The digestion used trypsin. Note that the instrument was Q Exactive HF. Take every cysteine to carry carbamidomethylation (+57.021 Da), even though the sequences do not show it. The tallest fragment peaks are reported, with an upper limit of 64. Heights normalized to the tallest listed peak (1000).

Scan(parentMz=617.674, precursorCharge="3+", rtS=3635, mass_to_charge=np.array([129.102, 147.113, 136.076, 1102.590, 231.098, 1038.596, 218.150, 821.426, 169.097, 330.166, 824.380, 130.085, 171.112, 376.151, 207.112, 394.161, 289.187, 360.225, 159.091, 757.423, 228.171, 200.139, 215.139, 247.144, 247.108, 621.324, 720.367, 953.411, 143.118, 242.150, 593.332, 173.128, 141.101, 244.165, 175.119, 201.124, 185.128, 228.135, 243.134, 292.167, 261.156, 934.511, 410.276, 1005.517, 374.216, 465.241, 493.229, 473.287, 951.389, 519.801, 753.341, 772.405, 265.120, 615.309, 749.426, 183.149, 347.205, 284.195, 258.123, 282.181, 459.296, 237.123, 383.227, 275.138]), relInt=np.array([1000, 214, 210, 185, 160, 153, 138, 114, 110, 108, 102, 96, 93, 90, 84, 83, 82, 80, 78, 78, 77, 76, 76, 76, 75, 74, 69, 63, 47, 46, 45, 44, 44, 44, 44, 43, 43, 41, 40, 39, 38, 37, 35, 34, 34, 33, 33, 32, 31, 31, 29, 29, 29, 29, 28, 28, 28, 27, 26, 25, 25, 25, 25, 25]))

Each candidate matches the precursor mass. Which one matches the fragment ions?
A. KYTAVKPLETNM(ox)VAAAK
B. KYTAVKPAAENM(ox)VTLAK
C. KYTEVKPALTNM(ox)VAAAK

C = KYTEVKPALTNM(ox)VAAAK.

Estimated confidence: confident, 99%
Explained peaks:
y1-H2O	129.102
y1	147.113
imm(Y)	136.076
y11	1102.590
y11-CH4SO	1038.596
y2	218.150
y8	821.426
int TEV	330.166
y1-NH3	130.085
int YTE-H2O	376.151
int YTE	394.161
y3	289.187
y4	360.225
y8-CH4SO	757.423
y2-H2O	200.139
b5	621.324
y7	720.367
int VAA	242.150
a5	593.332
y2-NH3	201.124
b2	292.167
y9	934.511
int KPAL	410.276
int YTEV	493.229
b6	749.426
int PAL	282.181
y5	459.296
int PALT	383.227
b2-NH3	275.138